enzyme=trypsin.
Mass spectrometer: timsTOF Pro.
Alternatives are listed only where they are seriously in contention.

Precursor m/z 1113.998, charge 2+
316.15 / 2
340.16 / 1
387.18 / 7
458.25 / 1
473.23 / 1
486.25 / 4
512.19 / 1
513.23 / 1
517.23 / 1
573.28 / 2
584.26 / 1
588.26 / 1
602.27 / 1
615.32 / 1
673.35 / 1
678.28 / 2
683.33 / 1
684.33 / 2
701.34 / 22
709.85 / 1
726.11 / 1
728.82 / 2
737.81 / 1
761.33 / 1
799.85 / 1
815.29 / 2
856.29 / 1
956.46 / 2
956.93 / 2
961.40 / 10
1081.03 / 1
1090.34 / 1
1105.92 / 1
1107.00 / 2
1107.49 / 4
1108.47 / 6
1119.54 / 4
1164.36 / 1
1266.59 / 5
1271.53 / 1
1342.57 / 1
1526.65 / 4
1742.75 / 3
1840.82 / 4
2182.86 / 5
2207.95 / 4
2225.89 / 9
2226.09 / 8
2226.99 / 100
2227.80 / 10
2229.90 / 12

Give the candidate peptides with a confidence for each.
SDIAVSGAPSAYFPEGQDC(+57.02)QK
Chance of being right: 99%
Next best: none

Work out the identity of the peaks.
316.15 b3+ | 387.18 b4+ | 486.25 b5+ | 573.28 b6+ | 673.35 a8+ | 678.28 y5+ | 683.33 b8-H2O+ | 701.34 b8+ | 956.46 b11+ | 961.40 y8+ | 1108.47 y9+ | 1119.54 b12+ | 1266.59 b13+ | 1271.53 y10+ | 1342.57 y11+ | 1526.65 y13+ | 1840.82 y17+ | 2226.99 parent+

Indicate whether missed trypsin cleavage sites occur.
There are none.